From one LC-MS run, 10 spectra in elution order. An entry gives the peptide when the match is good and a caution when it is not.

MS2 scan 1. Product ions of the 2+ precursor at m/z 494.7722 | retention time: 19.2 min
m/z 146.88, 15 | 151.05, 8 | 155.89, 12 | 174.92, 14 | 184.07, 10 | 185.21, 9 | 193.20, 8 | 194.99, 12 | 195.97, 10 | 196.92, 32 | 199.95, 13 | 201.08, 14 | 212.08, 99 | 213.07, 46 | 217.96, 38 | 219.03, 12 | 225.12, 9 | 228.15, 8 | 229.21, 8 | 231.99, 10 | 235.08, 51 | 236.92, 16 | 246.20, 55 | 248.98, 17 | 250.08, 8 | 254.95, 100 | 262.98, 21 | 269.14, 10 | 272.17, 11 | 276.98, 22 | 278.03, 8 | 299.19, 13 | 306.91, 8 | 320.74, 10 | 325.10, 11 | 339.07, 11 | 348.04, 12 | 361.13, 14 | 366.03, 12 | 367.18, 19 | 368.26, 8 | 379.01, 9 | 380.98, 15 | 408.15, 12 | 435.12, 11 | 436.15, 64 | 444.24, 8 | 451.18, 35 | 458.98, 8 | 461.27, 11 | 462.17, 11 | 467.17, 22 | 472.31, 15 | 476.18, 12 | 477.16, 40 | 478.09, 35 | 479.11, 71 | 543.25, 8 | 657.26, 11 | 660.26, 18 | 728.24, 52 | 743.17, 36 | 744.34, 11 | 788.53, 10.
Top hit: AEKALDDVK
Conf.: good
Alternatives: none close
Molecular formula: C42H73N11O16
Share of listed intensity explained: 14%
Bonds covered: 6 of 8
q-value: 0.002
Taxon: Escherichia coli
Assignments:
  146.88 y1
  201.08 b2
  228.15 y2-H2O
  246.20 y2
  361.13 y3
  476.18 y4
  660.26 y6
  743.17 b7
  744.34 b7 M+1
  788.53 y7

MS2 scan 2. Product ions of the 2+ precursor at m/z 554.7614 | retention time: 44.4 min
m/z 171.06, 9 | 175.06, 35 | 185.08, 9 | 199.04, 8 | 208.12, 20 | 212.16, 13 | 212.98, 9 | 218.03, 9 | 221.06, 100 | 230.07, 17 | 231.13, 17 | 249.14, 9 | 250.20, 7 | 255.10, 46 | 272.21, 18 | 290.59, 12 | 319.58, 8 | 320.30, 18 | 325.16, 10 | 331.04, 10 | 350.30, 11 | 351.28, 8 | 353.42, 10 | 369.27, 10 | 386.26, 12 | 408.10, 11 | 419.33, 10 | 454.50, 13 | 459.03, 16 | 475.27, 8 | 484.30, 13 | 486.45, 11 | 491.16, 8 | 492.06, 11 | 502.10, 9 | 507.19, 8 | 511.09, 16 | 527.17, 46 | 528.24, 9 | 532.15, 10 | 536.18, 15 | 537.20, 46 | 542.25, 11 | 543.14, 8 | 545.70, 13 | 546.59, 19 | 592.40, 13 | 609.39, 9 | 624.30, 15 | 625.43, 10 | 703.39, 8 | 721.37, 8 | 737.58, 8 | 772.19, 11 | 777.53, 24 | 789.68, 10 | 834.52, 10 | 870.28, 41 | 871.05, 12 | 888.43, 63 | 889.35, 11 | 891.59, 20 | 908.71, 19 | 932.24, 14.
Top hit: EAM[Oxidation]ADRVVMA
Conf.: fair
Alternatives: none close
Assignments:
  221.06 y2
  320.30 y3
  419.33 y4 or b4
  545.70 p-H2O^2+
  888.43 b8
  889.35 b8 M+1

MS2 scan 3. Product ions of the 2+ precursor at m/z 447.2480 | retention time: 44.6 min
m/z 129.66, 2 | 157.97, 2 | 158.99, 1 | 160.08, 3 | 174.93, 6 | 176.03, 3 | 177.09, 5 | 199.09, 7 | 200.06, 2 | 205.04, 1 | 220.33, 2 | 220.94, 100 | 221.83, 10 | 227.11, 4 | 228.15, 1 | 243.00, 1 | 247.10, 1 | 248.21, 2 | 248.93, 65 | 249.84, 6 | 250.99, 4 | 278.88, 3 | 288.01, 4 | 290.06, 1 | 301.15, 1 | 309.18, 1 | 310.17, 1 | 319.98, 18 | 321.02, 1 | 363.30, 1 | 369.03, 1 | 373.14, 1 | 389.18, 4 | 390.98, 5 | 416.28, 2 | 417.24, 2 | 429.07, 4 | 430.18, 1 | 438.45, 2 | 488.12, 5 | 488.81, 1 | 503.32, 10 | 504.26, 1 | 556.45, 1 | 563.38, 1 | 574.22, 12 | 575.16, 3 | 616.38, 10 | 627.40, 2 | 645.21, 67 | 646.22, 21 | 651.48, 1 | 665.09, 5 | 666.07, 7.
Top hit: TFAANTIR
Conf.: firm
Alternatives: none close
Molecular formula: C39H64N12O12
Share of listed intensity explained: 75%
Bonds covered: 6 of 7
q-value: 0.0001
Taxon: Escherichia coli
Assignments:
  157.97 y1-NH3
  174.93 y1
  220.94 a2
  248.93 b2
  288.01 y2
  319.98 b3
  389.18 y3
  390.98 b4
  488.12 b5-NH3
  503.32 y4
  504.26 y4 M+1
  574.22 y5
  575.16 y5 M+1
  645.21 y6
  646.22 y6 M+1

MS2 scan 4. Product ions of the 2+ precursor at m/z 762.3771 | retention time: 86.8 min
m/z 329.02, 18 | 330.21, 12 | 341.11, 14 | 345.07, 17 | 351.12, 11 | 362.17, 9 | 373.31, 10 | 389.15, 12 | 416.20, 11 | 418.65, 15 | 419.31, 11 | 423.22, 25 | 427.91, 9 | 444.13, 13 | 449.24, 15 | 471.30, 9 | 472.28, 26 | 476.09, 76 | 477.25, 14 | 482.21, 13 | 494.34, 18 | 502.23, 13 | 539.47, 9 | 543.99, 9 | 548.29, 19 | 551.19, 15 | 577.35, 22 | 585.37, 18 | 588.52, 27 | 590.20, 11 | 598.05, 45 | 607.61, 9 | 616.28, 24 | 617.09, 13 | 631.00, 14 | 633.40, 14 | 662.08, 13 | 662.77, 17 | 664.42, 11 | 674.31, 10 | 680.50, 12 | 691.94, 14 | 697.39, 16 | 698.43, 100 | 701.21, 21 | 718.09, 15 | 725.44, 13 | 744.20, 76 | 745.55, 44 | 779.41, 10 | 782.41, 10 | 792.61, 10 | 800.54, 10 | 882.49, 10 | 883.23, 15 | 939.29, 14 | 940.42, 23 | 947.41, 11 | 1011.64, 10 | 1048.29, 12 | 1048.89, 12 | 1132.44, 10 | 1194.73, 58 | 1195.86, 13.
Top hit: VMVPSASQFTPM[Oxidation]GR
Conf.: good
Alternatives: none close
Molecular formula: C65H106N18O20S2
Share of listed intensity explained: 25%
Bonds covered: 5 of 13
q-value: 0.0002
Taxon: Escherichia coli
Assignments:
  362.17 y3-NH3
  476.09 y4
  477.25 y4 M+1
  577.35 y5
  585.37 b6
  598.05 y11^2+
  782.41 b8-H2O
  800.54 b8
  939.29 y8
  947.41 b9
  1194.73 y11
  1195.86 y11 M+1

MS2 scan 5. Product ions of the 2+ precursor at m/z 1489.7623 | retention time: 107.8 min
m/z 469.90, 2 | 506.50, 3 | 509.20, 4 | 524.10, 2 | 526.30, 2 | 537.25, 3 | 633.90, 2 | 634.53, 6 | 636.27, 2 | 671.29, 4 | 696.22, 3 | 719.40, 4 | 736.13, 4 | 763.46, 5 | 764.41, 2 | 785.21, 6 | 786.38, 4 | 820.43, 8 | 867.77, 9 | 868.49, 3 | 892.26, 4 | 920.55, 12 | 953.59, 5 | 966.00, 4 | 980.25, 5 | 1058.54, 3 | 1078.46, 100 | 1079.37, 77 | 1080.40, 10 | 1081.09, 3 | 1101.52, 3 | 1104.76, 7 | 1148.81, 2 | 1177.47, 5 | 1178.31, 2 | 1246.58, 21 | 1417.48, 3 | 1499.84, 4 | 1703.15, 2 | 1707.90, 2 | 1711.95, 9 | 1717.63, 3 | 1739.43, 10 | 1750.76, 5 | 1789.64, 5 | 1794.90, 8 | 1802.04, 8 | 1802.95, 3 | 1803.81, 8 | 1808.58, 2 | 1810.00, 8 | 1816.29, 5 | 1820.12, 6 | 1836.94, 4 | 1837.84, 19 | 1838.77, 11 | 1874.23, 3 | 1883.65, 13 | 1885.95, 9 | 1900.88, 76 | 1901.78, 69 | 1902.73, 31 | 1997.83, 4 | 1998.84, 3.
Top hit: LM[Oxidation]NLPAPNPEAPREGVVVPPVPDQEPEA
Conf.: good
Alternatives: none close
Molecular formula: C131H208N34O43S
Share of listed intensity explained: 56%
Bonds covered: 5 of 27
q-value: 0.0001
Taxon: Escherichia coli
Assignments:
  671.29 y6-NH3
  785.21 y7
  1078.46 y10
  1079.37 y10 M+1
  1177.47 y11
  1178.31 y11 M+1
  1246.58 y24^2+
  1802.04 b17
  1802.95 b17 M+1
  1885.95 y18
  1900.88 b18
  1901.78 b18 M+1

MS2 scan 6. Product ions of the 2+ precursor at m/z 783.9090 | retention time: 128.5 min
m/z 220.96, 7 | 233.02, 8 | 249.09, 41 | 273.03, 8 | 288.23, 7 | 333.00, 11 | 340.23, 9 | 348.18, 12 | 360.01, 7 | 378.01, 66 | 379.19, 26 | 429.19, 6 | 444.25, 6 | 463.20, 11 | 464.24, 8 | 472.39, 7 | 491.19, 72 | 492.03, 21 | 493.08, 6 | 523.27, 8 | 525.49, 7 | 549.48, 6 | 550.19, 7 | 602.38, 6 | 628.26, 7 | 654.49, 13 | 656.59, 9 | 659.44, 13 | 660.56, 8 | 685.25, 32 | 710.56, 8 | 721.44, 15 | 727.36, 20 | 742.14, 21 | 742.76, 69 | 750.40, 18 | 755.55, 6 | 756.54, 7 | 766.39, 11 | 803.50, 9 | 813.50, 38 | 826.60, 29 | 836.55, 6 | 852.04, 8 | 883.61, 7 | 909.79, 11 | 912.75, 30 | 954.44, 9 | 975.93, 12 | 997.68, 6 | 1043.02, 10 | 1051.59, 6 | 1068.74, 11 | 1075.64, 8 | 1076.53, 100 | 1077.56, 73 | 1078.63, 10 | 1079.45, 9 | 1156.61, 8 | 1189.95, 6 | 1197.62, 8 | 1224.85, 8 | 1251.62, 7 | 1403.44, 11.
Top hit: [Gln->pyro-Glu]-QHELPAMDFVVVAK
Conf.: good
Alternatives: none close
Molecular formula: C72H111N17O20S
Share of listed intensity explained: 37%
Bonds covered: 3 of 13
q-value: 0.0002
Taxon: Escherichia coli
Assignments:
  220.96 a2
  249.09 b2
  360.01 b3-H2O
  378.01 b3
  463.20 a4
  491.19 b4
  492.03 b4 M+1
  1076.53 y10
  1077.56 y10 M+1

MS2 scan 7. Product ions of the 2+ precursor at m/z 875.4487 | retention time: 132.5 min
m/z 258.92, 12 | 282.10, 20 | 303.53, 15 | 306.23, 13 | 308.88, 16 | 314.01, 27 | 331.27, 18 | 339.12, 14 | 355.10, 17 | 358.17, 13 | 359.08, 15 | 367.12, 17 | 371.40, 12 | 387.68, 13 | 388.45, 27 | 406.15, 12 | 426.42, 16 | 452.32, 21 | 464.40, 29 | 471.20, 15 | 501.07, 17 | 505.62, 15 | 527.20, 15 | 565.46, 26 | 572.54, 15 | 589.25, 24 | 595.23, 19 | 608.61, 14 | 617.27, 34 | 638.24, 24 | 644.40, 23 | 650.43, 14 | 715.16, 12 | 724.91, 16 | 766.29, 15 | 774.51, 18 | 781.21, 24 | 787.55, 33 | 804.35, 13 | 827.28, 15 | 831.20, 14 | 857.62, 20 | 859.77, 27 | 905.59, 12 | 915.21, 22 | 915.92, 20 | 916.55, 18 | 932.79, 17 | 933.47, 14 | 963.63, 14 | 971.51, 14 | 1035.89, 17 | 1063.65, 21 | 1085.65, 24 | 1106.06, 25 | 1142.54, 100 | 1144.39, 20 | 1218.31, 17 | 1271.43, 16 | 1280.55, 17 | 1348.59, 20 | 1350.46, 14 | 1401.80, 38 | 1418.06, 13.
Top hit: VVMTADAVKQVEEM[Oxidation]LA
Conf.: good
Alternatives: none close
Molecular formula: C74H128N18O26S2
Share of listed intensity explained: 16%
Bonds covered: 3 of 15
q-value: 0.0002
Taxon: Escherichia coli
Assignments:
  589.25 a6
  617.27 b6
  787.55 b8
  963.63 y8
  1142.54 b11

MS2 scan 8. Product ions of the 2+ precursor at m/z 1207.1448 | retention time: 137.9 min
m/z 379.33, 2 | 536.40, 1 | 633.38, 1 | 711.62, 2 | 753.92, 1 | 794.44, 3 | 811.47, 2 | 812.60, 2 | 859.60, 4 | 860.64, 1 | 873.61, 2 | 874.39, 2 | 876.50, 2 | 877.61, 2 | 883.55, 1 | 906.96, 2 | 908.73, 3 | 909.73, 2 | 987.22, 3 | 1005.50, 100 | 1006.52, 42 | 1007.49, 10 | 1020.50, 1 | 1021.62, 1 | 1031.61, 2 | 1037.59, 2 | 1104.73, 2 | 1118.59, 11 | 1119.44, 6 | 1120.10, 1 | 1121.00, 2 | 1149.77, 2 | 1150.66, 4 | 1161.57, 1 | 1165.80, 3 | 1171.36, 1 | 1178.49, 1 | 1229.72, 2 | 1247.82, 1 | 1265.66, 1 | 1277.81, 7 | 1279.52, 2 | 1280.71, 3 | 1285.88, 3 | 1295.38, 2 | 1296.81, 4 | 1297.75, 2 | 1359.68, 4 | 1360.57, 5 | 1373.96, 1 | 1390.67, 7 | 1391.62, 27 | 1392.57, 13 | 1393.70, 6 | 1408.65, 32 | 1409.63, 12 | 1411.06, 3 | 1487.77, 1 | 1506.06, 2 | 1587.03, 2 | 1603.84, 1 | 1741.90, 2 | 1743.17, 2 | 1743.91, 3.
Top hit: QALTEQGYYLQLPPPPEDLLK
Conf.: good
Alternatives: none close
Molecular formula: C112H173N25O34
Share of listed intensity explained: 68%
Bonds covered: 3 of 20
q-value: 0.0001
Taxon: Escherichia coli
Assignments:
  794.44 y7-NH3
  1005.50 y9
  1006.52 y9 M+1
  1037.59 b9-NH3
  1118.59 y10
  1119.44 y10 M+1
  1229.72 y11-NH3
  1359.68 y12
  1390.67 b12-H2O
  1391.62 b12-NH3
  1392.57 b12-NH3 M+1
  1408.65 b12
  1409.63 b12 M+1

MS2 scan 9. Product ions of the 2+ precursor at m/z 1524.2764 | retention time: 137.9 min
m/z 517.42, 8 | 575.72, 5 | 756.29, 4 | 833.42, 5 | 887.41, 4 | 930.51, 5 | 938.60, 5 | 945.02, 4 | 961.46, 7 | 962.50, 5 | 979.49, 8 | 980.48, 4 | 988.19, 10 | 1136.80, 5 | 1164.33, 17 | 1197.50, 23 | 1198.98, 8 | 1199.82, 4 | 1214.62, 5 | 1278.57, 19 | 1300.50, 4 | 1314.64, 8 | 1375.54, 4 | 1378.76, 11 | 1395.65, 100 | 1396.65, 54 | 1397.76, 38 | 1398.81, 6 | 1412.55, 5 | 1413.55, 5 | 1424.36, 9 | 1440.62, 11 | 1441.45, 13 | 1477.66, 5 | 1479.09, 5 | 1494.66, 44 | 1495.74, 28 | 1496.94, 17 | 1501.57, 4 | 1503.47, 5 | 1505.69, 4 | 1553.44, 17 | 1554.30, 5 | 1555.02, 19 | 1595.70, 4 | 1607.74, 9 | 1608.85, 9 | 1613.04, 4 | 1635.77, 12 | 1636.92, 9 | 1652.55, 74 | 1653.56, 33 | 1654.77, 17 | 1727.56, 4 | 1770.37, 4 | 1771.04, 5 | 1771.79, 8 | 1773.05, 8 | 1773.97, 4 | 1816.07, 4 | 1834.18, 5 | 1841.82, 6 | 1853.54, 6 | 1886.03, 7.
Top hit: [Gln->pyro-Glu]-QHQSADNSQGQLYIVPTPIGNLADITQR
Conf.: good
Alternatives: none close
Molecular formula: C131H207N39O45
Share of listed intensity explained: 54%
Bonds covered: 6 of 27
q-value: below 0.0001
Taxon: Escherichia coli
Assignments:
  930.51 y8
  1164.33 b11
  1197.50 y11
  1395.65 y13
  1396.65 y13 M+1
  1412.55 a13
  1440.62 b13
  1477.66 y14-NH3
  1494.66 y14
  1495.74 y14 M+1
  1553.44 b14
  1554.30 b14 M+1
  1607.74 y15
  1608.85 y15 M+1
  1652.55 b15
  1653.56 b15 M+1

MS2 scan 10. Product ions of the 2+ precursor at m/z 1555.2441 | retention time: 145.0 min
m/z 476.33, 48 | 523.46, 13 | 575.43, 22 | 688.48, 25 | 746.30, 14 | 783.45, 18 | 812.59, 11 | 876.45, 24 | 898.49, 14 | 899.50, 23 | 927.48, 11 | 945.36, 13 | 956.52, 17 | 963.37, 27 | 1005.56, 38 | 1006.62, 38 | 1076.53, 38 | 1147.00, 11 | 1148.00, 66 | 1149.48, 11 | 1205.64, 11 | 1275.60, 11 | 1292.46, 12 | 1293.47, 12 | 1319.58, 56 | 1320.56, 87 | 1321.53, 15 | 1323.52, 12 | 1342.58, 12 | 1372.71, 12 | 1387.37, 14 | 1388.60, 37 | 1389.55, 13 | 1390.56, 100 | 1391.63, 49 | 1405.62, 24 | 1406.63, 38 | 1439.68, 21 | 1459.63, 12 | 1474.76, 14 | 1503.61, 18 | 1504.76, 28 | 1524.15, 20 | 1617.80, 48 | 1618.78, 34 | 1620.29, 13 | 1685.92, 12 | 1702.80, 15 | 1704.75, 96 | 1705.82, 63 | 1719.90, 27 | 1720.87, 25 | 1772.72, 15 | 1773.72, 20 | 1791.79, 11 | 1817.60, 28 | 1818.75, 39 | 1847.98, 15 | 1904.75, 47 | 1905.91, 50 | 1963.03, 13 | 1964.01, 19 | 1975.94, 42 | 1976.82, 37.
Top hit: TQFM[Oxidation]GPEGVGNASLSNIAGDAAEGMLVTMPK
Conf.: firm
Alternatives: none close
Molecular formula: C131H213N35O46S3
Share of listed intensity explained: 66%
Bonds covered: 19 of 30
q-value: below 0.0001
Taxon: Escherichia coli
Assignments:
  476.33 y4
  575.43 y5
  688.48 y6
  876.45 y8
  945.36 b9-H2O
  963.37 b9
  1005.56 y9
  1076.53 y10
  1205.64 b12
  1275.60 b13-NH3
  1292.46 b13
  1293.47 y27^2+
  1319.58 y13
  1372.71 y14-H2O
  1388.60 b14-NH3
  1389.55 b14-NH3 M+1
  1390.56 y14
  1391.63 y14 M+1
  1405.62 b14
  1474.76 b15-H2O
  1503.61 y15
  1504.76 y30^2+
  1617.80 y16
  1618.78 y16 M+1
  1702.80 b17-NH3
  1704.75 y17
  1705.82 y17 M+1
  1719.90 b17
  1720.87 b17 M+1
  1772.72 b18-H2O
  1773.72 b18-NH3
  1847.98 b19
  1904.75 y19
  1905.91 y19 M+1
  1963.03 b20
  1975.94 y20
  1976.82 y20 M+1

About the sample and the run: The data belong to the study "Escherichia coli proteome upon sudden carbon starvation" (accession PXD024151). Source species: Escherichia coli. The sample was digested using trypsin. Instrument and fragmentation method: LTQ Orbitrap Elite, CID. Fragment masses are of low resolution, good to about 0.5 m/z.